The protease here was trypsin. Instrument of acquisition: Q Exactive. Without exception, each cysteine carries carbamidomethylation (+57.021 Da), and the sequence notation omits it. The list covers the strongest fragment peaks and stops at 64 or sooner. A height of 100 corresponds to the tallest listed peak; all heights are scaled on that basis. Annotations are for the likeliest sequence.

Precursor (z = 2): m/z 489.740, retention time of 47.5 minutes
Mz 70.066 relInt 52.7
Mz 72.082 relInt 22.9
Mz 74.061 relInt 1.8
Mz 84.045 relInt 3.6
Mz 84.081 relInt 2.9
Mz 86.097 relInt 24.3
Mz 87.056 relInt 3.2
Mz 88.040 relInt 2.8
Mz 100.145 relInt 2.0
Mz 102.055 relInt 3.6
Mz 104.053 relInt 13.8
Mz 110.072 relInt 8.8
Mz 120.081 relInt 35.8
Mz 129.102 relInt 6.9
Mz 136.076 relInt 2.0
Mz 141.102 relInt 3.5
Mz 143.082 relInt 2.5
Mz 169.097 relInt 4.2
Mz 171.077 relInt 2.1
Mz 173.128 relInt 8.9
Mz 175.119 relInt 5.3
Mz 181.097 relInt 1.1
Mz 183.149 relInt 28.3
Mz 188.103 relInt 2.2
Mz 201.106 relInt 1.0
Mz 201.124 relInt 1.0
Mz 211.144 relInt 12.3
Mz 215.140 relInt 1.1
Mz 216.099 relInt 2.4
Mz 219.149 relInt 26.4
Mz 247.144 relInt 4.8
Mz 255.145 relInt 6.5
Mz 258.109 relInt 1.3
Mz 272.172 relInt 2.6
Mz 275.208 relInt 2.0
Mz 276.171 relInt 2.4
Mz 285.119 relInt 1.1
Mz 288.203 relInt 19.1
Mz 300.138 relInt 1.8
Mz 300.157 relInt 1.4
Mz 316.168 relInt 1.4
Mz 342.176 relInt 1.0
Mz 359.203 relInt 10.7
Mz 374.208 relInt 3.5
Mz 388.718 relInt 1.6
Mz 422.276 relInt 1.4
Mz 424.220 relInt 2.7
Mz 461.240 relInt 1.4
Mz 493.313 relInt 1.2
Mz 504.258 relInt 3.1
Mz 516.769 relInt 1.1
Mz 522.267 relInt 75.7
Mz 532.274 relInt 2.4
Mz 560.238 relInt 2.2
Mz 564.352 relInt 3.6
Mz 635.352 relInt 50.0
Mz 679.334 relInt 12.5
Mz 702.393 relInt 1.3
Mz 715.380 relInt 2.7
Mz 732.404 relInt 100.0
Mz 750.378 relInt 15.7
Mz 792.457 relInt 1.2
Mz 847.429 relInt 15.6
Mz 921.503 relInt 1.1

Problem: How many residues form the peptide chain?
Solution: It contains 8 residues.

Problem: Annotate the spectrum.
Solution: 175.119 = y1 +R, 288.203 = y2 +L, 532.274 = y4 +ED, 750.378 = y6 +AF, 847.429 = y7 +P, 424.220 = y7(2+), 300.138 = b3 +MPA, 201.106 = a2, 316.168 = int. PAF, 560.238 = int. PAFED, 70.066 = Imm-P, 84.045 = Imm-E-H2O, 86.097 = Imm-L/I, 88.040 = Imm-D, 102.055 = Imm-E, 104.053 = Imm-M, 120.081 = Imm-F

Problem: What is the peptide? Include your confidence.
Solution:
1. MPAFEDLR (confidence 0.99)
Probable second peptide in the scan: VFPLYSPR, charge 2, m/z 489.77; its peaks: 247.144 = b2, 272.172 = y2, 359.203 = y3, 522.267 = y4, 635.352 = y5, 732.404 = y6